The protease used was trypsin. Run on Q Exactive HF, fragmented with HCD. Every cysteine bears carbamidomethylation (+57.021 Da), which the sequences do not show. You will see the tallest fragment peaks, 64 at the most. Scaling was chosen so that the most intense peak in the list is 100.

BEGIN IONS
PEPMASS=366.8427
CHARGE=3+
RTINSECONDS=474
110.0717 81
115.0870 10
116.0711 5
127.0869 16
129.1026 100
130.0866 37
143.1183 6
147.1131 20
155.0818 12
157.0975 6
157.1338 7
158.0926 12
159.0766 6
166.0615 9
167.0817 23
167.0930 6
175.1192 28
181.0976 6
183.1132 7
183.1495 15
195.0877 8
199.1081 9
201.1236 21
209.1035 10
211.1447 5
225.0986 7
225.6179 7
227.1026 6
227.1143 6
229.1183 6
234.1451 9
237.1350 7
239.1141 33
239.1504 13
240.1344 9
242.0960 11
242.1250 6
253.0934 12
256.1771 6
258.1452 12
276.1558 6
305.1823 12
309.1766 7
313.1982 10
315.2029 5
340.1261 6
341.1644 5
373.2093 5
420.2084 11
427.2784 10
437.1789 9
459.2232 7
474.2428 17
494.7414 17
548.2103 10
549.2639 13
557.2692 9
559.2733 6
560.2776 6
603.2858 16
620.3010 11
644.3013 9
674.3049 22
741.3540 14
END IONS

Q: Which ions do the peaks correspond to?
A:
- imm H, 110.0717
- y1-17, 158.0926
- y1, 175.1192
- b2-18, 242.0960
- b3-18, 341.1644
- y7^2, 420.2084
- y4, 474.2428
- y5, 603.2858

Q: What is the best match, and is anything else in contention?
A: QMVHEGNQR (confidence 0.85) / something unlisted (confidence 0.15)